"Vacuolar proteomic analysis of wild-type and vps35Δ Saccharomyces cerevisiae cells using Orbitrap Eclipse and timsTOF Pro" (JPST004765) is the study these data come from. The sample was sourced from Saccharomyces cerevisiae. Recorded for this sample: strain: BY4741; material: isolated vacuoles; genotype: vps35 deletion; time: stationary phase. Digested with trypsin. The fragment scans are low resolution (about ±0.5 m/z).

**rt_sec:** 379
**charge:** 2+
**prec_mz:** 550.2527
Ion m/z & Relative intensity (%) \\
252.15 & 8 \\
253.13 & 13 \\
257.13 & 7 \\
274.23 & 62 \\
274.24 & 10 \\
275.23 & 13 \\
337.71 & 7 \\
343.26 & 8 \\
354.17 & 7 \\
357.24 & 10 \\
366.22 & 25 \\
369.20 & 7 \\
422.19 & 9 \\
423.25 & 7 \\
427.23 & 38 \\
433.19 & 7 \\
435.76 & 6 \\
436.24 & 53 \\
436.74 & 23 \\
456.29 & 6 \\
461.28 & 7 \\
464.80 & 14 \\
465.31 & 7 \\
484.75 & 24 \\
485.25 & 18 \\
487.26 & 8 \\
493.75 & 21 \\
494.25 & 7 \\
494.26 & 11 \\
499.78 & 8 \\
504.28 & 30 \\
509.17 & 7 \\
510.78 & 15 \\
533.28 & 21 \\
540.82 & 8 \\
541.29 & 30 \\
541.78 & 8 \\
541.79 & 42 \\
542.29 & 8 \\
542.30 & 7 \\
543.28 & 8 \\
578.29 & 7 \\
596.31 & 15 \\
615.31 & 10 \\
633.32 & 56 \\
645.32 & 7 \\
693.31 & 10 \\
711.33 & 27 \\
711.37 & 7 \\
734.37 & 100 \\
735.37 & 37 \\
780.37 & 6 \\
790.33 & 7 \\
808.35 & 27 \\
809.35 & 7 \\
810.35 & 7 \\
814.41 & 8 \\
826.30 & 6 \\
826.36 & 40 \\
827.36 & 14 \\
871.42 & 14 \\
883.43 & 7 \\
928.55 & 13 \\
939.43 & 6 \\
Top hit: LDHTEN[Deamidated]DVR
Conf.: firm
Modified residues: deamidation on N6
Molecular formula: C44H70N14O19
Theoretical neutral mass: 1098.4942 Da
Cleavages seen: 7 of 8
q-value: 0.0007
Protein: Protein disulfide-isomerase (PDI1, P17967)
Protein's organism: Saccharomyces cerevisiae
Peak assignments: 257.13 (y(2)-NH3); 274.23 (y(2)); 366.22 (b(3)); 436.24 (y(7)^2); 487.26 (y(4)-NH3); 493.75 (y(8)^2); 504.28 (y(4)); 541.29 (p-H2O^2); 578.29 (b(5)-H2O); 596.31 (b(5)); 615.31 (y(5)-H2O); 633.32 (y(5)); 693.31 (b(6)-H2O); 711.33 (b(6)); 734.37 (y(6)); 735.37 (y(6) M+1); 808.35 (b(7)-H2O); 826.36 (b(7)); 827.36 (b(7) M+1); 871.42 (y(7))